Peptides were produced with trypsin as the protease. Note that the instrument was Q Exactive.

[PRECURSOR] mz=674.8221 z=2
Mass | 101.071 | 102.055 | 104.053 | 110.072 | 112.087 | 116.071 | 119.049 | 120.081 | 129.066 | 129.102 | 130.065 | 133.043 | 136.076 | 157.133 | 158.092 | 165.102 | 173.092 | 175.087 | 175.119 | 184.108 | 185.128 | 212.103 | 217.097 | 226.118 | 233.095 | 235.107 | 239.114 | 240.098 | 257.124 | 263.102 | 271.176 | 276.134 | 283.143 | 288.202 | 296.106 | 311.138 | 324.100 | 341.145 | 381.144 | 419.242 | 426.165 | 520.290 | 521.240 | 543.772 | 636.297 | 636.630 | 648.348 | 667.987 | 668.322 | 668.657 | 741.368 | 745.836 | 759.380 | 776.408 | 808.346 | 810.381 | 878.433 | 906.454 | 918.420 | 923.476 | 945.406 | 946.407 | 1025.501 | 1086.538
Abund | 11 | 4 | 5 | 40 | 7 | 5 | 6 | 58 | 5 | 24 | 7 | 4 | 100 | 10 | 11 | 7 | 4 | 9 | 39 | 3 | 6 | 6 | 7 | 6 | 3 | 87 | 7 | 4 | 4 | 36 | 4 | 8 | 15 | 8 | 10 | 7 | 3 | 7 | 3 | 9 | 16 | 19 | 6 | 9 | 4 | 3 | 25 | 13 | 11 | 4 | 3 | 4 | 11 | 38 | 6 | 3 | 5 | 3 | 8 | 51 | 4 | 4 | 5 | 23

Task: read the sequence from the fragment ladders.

The precursor sits at m/z 674.8221 with charge 2+, so the neutral mass is 1347.630 Da.

In the y series, reading runs from the C-terminus and begins at water plus a proton (19.018):
y1 175.119: +156.101 = R
y2 288.202: +113.083 = L/I
y3 419.242: +131.040 = M
y4 520.290: +101.048 = T
y5 648.348: +128.058 = Q
y6 776.408: +128.060 = Q
y7 923.476: +147.068 = F
y8 1086.538: +163.062 = Y
From the final y ion to the whole peptide (MH+): 262.10 = perhaps D + F, or M + M (order unknown)

Reading from the N-terminal end, the b series starts at a proton (1.007):
b2 263.102: +262.095 = perhaps D + F, or M + M (order unknown)
b3 426.165: +163.063 = Y

Result: [262.095]YFQQTMLR, incomplete where a mass is shown. L stands for leucine or isoleucine, which have the same mass.

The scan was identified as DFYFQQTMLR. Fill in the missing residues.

262.095: DF, 262.095 by calculation
Peptide mass: 1347.628 Da (calculated).

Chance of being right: 99%
Peak identities:
imm Q: 101.07
imm M: 104.05
imm R-NH3: 112.09
imm F: 120.08
imm Y: 136.08
y1-NH3: 158.09
y1: 175.12
int(TM): 233.10
a2: 235.11
int(QQ): 257.12
b2: 263.10
y2-NH3: 271.18
int(FQ): 276.13
int(FY-CO): 283.14
y2: 288.20
int(FY): 311.14
y3: 419.24
b3: 426.17
y4: 520.29
y8^2: 543.77
y5: 648.35
y6-NH3: 759.38
y6: 776.41
y7-NH3: 906.45
y7: 923.48
y8: 1086.54